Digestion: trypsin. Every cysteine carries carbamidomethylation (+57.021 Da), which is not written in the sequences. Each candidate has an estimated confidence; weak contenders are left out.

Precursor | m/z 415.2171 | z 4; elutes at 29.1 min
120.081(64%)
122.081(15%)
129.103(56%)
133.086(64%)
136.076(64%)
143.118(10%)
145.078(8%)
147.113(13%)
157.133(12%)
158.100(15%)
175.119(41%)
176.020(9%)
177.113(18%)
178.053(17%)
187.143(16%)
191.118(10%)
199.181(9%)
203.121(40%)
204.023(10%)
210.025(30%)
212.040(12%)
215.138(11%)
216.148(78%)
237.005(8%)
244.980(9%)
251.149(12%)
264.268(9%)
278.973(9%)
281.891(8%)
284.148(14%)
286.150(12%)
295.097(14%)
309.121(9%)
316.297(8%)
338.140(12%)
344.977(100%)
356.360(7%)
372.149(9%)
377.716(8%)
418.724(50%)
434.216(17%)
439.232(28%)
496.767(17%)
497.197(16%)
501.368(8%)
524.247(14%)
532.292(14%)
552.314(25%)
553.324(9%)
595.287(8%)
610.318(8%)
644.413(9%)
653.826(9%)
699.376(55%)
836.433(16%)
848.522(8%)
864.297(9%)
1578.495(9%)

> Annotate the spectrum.
- y1 +R, 175.12
- y3 +YT, 439.23
- y4 +I, 552.31
- y5 +F, 699.38
- y6 +H, 836.43
- y6 2+, 418.72
- y8 2+ +GV, 496.77
- y9 2+ +A, 532.29
- y12 2+ +DGA, 653.83
- b2 +TI, 215.14
- b5 +HDG, 524.25
- b6 +A, 595.29
- b12 2+, 610.32
- a2, 187.14
- imm. F, 120.08
- imm. Y, 136.08

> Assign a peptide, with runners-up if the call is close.
TIHDGAAGVHFIYTR
Confidence in the match: 99%

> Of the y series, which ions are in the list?
y1, y3, y4, y5, y6, y8, y9 and y12.

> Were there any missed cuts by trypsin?
There are none.

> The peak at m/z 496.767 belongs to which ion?
Peak at m/z 496.767, assigned y8 2+: the last 8 residues (GVHFIYTR), charge 2+.